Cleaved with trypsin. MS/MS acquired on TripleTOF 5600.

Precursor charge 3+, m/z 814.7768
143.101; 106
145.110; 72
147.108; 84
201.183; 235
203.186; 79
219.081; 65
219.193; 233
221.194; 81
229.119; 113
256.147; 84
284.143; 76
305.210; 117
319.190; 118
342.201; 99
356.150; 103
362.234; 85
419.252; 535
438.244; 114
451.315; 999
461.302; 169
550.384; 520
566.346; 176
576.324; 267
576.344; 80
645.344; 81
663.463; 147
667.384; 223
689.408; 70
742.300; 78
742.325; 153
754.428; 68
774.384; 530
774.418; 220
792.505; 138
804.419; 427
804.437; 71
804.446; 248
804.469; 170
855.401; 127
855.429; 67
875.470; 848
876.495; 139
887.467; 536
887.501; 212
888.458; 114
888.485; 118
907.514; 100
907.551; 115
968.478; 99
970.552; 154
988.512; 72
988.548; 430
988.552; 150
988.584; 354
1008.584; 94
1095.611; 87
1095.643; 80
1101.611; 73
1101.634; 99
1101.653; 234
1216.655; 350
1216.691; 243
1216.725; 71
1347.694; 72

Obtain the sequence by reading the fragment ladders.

For the precursor at m/z 814.7768 in charge state 3+, the neutral mass is 2441.309 Da.

y series read C-terminus first; origin at water plus a proton (19.018):
y1 451.315: +432.297 = K(+304.21)
y2 550.384: +99.069 = V
y3 663.463: +113.079 = L/I
y4 792.505: +129.042 = E
y5 907.551: +115.046 = D
y6 1008.584: +101.033 = T
y7 1095.611: +87.027 = S
Beyond the last y ion, up to the whole peptide (MH+): 1346.70 = an unresolved gap

b ladder as read from the N-terminus, with a proton (1.007) as the base:
b1 362.234: +361.227 = G with the terminal +304.21
b2 461.302: +99.068 = V
b3 576.324: +115.022 = D
b4 689.408: +113.084 = L/I
b5 804.437: +115.029 = D
b6 875.470: +71.033 = A
b7 988.552: +113.082 = L/I
b8 1101.653: +113.101 = L/I

From b 1101.653, y 1095.611 and the neutral mass: 246.06 = a mass that would fit D + M

Combined: [+304.2054]-GVDLDALL[246.06 Da]STDELVK[+304.2054]. These steps give only the mass of each gap. Mass does not tell L from I, so L stands for either.

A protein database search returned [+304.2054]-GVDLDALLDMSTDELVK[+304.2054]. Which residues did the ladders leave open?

DM weighs 246.067, for the gap of 246.06.
Total: 2441.318 Da calculated, 2441.309 Da from the precursor.

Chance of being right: 99%
Peaks accounted for:
tag ion 305.210
internal-LLD 342.201
b1 362.234
y1 451.315
b2 461.302
y2 550.384
b3 576.324
y3 663.463
b4 689.408
y4 792.505
b5 804.437
b6 875.470
y5 907.551
b7-H2O 970.552
b7 988.552
y6 1008.584
y7 1095.611
b8 1101.653
b9 1216.655
b10 1347.694